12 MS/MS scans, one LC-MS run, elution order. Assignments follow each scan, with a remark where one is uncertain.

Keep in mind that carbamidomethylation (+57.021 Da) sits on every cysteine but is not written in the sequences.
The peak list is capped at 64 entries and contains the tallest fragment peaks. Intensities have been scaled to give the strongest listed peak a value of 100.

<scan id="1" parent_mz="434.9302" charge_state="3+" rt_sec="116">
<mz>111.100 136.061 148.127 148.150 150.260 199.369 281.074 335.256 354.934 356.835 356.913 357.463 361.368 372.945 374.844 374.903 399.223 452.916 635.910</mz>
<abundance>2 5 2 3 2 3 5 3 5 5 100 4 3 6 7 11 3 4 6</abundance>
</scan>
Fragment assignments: no ion series assigned
Ranking: not identified

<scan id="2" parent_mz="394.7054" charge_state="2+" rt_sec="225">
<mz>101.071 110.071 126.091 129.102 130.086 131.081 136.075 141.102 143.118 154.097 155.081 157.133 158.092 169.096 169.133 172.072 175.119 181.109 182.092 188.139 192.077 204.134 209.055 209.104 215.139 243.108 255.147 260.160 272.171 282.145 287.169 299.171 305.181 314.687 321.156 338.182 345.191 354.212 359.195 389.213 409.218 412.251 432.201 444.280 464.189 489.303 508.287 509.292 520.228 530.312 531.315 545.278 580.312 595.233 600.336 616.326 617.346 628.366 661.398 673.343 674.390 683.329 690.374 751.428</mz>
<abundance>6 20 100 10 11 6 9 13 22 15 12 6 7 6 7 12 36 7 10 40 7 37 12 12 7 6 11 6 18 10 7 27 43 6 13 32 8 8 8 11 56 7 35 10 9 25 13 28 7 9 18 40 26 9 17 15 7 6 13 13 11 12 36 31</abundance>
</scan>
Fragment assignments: no ion series assigned
Ranking: unknown

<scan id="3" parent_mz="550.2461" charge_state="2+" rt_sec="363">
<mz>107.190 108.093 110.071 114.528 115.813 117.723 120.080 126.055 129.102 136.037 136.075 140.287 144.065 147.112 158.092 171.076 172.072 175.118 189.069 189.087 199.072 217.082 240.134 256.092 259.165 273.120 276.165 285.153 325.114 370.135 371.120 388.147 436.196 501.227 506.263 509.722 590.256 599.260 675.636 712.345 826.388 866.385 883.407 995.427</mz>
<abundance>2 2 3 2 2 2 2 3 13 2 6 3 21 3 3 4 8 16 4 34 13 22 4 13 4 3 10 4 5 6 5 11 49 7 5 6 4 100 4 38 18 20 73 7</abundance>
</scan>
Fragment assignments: no ion series assigned
Ranking: unassigned

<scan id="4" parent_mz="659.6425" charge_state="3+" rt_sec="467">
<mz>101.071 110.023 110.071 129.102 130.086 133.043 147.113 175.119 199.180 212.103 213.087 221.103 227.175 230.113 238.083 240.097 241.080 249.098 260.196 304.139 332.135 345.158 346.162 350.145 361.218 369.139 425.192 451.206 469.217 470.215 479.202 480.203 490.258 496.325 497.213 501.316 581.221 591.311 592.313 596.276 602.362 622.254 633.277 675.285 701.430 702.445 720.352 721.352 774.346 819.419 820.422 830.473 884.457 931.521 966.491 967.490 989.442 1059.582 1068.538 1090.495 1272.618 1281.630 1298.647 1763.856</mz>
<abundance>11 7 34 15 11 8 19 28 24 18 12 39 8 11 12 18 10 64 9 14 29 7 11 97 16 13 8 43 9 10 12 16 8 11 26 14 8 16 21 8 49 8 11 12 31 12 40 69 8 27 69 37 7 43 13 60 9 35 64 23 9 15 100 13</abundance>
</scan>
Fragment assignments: no ion series assigned
Ranking: no confident match
Several fragments fit a peptide of similar m/z: QEQTEVTAALAR (2+), giving y1 175.12 | y5 501.32 | y6 602.36 | y7 701.43 | y8 830.47 | y9 931.52 | y10 1059.58

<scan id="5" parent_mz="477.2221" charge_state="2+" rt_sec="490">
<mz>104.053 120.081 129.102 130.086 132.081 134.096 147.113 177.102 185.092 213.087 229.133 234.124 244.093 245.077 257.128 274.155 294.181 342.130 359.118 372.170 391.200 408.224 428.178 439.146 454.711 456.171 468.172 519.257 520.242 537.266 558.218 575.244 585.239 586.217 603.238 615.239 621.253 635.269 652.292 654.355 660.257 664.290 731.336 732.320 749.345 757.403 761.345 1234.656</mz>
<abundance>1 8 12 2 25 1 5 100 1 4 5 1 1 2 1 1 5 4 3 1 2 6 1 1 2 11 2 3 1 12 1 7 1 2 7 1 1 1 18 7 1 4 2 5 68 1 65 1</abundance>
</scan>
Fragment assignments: immonium F 120.08 | y1-18 129.10 | y1-17 130.09 | y1 147.11 | y2 294.18 | b4 359.12 | a6 575.24 | b6 603.24 | b7 660.26
Ranking:
  GEDGFPGFK: 0.55

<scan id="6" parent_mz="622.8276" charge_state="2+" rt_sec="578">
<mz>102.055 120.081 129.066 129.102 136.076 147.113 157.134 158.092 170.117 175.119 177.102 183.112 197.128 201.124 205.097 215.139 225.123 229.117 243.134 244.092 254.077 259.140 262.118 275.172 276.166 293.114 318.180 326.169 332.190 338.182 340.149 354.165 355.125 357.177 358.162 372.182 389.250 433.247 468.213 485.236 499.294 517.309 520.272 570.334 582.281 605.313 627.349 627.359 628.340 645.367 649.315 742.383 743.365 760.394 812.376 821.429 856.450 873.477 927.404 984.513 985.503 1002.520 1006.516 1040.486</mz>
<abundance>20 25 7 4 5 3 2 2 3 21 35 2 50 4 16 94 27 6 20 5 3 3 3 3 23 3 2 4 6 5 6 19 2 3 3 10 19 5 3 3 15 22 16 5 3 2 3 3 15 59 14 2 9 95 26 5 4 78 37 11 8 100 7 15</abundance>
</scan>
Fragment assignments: immonium E 102.06 | y1-17 158.09 | y1 175.12 | a2 215.14 | b2-18 225.12 | b2 243.13 | b3-18 354.17 | y6-18 742.38 | y6-17 743.37 | y6 760.39 | y7-17 856.45 | y7 873.48 | y8-18 984.51 | y8 1002.52
Ranking:
  IEELEEAKQR: 0.80

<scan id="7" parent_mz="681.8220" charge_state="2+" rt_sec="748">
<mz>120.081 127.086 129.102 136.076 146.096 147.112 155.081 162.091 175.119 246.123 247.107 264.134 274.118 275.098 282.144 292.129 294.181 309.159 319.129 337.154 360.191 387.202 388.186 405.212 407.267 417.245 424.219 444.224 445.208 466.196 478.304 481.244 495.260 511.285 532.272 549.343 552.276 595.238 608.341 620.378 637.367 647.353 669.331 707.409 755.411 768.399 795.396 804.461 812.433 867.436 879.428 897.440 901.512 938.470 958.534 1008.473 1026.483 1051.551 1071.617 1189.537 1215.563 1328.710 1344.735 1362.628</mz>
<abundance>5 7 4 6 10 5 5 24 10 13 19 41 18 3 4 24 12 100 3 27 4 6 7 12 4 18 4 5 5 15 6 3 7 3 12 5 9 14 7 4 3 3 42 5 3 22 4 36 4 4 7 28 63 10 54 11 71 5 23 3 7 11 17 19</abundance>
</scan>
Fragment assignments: no ion series assigned
Ranking: no confident match

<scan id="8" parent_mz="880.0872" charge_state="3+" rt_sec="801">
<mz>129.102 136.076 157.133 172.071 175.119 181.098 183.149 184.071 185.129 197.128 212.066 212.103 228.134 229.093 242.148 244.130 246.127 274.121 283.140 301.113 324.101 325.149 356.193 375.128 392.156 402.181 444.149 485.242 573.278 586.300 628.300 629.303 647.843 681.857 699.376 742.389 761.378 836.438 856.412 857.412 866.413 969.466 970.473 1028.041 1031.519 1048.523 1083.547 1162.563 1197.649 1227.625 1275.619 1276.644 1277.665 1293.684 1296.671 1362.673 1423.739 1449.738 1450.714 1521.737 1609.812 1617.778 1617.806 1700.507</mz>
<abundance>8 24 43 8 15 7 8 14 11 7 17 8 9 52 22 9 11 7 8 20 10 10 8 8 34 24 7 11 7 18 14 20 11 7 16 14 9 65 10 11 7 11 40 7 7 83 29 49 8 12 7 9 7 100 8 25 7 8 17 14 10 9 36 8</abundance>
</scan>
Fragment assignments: no ion series assigned
Ranking: unidentified

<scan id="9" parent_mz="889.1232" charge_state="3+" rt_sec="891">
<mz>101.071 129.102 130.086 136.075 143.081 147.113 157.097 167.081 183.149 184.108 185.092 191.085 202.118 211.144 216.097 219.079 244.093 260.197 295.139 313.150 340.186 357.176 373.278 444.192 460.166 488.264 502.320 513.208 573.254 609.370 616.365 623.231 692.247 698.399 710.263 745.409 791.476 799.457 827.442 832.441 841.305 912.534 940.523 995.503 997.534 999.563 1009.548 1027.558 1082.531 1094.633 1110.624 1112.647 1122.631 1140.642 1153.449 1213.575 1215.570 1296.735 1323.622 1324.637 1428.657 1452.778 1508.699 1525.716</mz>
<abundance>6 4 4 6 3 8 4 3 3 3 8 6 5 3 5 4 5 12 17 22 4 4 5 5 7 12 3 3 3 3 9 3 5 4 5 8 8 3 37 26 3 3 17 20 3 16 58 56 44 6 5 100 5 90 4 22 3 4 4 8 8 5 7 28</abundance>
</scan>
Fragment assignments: no ion series assigned
Ranking: unknown

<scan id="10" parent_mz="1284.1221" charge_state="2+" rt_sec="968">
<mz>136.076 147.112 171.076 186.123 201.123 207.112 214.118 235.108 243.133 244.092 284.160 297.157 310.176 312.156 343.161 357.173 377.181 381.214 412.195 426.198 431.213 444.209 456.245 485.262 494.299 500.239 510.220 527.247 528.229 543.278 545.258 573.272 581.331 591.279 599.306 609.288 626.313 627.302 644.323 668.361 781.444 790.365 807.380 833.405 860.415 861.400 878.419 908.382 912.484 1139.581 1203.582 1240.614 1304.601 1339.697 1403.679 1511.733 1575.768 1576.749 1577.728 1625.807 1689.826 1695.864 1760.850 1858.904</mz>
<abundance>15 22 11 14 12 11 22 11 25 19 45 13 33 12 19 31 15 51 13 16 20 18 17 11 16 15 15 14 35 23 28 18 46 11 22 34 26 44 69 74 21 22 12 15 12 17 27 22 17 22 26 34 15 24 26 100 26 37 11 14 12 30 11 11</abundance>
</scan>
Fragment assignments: no ion series assigned
Ranking: none found

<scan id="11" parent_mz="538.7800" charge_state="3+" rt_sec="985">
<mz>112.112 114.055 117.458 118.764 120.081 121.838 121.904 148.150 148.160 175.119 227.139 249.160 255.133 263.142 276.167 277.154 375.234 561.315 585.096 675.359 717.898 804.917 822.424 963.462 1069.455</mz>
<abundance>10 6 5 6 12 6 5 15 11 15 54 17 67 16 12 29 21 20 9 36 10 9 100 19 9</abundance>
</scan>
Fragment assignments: no ion series assigned
Ranking: unassigned

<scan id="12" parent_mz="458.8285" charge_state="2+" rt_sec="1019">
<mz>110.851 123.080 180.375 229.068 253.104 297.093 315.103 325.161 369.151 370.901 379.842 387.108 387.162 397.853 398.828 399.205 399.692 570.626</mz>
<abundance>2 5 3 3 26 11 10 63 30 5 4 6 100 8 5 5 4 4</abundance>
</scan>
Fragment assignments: no ion series assigned
Ranking: no confident match

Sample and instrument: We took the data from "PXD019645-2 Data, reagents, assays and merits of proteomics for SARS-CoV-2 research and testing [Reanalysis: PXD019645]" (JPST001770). Proteins were subjected to digestion with trypsin. The experiment used Orbitrap Fusion Lumos as its mass spectrometer.